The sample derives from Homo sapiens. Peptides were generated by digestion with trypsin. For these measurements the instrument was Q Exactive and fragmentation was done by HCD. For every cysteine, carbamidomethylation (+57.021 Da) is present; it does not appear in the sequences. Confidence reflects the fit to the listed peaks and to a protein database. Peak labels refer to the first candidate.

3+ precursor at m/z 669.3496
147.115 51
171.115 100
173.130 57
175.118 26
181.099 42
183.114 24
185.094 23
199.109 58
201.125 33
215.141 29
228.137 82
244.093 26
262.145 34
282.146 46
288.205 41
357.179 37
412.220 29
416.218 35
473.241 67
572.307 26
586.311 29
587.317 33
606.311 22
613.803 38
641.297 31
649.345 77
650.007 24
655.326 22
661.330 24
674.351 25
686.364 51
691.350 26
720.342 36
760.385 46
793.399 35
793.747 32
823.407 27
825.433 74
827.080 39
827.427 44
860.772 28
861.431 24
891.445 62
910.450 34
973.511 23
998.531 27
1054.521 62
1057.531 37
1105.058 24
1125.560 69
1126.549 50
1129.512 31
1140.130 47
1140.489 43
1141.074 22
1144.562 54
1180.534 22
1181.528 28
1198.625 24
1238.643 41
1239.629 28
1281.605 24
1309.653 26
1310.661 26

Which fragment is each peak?
ion	m/z
y1 +K	147.12
y2 +D	262.15
y5 +KSE	606.31
y8 +GLD	891.45
y9 +Y	1054.52
y10 +A	1125.56
y11 +L	1238.64
y12 +A	1309.65
y12++	655.33
y16++	825.43
b2 +IN	228.14
b3 +E	357.18
y12 M+1	1310.66

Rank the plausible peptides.
INEPTAAALAYGLDKSEDK
Certainty: 99%

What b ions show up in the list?
b2 and b3.

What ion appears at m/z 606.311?
The peak at m/z 606.311 is the ion y5, which here means the last 5 residues (KSEDK), charge 1+.